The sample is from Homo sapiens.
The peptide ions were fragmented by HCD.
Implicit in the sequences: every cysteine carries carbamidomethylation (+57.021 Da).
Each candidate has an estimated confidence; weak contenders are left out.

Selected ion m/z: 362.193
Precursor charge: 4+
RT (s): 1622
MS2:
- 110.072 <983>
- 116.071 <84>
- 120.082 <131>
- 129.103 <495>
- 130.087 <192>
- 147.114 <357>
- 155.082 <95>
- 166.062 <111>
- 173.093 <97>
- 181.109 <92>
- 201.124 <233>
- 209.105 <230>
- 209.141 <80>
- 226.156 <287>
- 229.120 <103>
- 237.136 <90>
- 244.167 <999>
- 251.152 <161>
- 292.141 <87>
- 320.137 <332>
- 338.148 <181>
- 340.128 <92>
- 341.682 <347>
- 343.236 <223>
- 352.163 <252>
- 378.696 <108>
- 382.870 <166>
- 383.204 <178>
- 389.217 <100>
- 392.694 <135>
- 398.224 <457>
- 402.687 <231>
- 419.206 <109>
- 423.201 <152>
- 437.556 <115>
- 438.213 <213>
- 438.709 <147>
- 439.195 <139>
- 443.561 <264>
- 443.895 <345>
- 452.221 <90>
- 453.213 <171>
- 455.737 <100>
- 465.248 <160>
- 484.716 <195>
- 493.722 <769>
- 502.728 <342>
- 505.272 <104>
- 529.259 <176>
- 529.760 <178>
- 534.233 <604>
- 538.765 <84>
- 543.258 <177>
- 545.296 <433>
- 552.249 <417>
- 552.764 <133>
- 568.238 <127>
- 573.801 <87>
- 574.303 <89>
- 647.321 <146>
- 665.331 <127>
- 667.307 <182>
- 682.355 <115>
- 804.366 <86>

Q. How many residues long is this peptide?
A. Its length is 13 residues.

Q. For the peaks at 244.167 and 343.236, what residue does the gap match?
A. The two peaks differ by 99.069; this matches valine (V), residue mass 99.068.

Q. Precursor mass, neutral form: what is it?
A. Mass (neutral) 1444.743 Da, computed as (m/z − 1.00728) × 4.

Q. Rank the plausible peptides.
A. VEAHVDIHSDVPK - 99%

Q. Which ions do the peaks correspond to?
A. 147.114 is y1; 244.167 is y2; 343.236 is y3; 545.296 is y5; 682.355 is y6; 341.682 is y6²⁺; 398.224 is y7²⁺; 455.737 is y8²⁺; 505.272 is y9²⁺; 573.801 is y10²⁺; 382.870 is y10³⁺; 229.120 is b2; 129.103 is y1-H2O; 130.087 is y1-NH3; 226.156 is y2-H2O; 665.331 is y6-NH3; 389.217 is y7-H2O²⁺; 419.206 is b4-H2O; 543.258 is b10-H2O²⁺; 201.124 is a2; 181.109 is internal AH-CO; 209.105 is internal AH; 209.141 is internal HV-CO; 237.136 is internal HV; 251.152 is internal IH; 320.137 is internal EAH-H2O; 338.148 is internal EAH; 340.128 is internal HSD; 352.163 is internal HVD; 423.201 is internal AHVD; 439.195 is internal HSDV; 453.213 is internal DIHS; 465.248 is internal HVDI; 110.072 is imm. H; 383.204 is y10³⁺ iso1; 574.303 is y10²⁺ iso1

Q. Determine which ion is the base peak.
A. The ion observed at m/z 244.167 is y2. It represents the last 2 residues (PK), charge 1+.

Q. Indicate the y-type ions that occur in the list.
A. y1, y2, y3, y5, y6, y7, y8, y9 and y10.